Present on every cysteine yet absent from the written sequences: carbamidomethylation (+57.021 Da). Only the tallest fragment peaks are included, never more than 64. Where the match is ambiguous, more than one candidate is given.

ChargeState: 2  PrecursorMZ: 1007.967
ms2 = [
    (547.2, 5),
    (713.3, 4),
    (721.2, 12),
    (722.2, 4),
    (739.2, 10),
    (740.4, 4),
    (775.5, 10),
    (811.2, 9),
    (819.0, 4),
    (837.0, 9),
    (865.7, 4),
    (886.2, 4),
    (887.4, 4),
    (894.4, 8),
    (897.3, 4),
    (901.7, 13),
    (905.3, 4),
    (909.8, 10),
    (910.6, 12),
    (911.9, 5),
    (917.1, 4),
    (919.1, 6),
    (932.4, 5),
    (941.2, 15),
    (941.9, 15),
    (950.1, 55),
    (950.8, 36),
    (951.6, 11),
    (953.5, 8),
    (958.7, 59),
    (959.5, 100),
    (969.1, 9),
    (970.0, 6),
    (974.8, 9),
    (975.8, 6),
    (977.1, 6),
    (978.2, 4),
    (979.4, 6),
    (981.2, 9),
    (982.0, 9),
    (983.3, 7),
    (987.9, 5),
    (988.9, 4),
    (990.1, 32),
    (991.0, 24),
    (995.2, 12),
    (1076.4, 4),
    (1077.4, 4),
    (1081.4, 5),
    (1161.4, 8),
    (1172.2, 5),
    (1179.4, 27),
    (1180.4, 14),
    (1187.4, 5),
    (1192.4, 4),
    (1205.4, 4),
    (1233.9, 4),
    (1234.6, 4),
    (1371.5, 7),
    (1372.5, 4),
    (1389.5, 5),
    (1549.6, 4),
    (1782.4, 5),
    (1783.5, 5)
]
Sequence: NLGT[+79.9663]PTSSTPRPSIT[+79.9663]PTK 45%; alternatively NLGT[+79.9663]PTSSTPRPS[+79.9663]ITPTK 20%; alternatively NLGT[+79.9663]PTSSTPRPSITPT[+79.9663]K 10%; alternatively other 25%
The fragments leave the site open.
Observed mass: 2013.919 Da
Explained peaks for the first candidate: 958.7 = precursor-H3PO4++; 950.8 = y17++; 941.9 = y17-H2O++; 775.5 = y14++; 894.4 = y16++; 979.4 = y8; 1192.4 = b11; 740.4 = b8-H3PO4; 1549.6 = y14; 1076.4 = y9

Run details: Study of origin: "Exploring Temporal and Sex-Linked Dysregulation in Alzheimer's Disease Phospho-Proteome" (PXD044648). Organism: Mus musculus. Sample details: material: hippocampus; time: 9 months of age; extract: TiO2-enriched phosphopeptides. Cleaved with trypsin. The spectra come from LTQ Orbitrap Elite, and fragmentation was by CID. Fragments were measured at unit resolution, so match them within 0.5 m/z.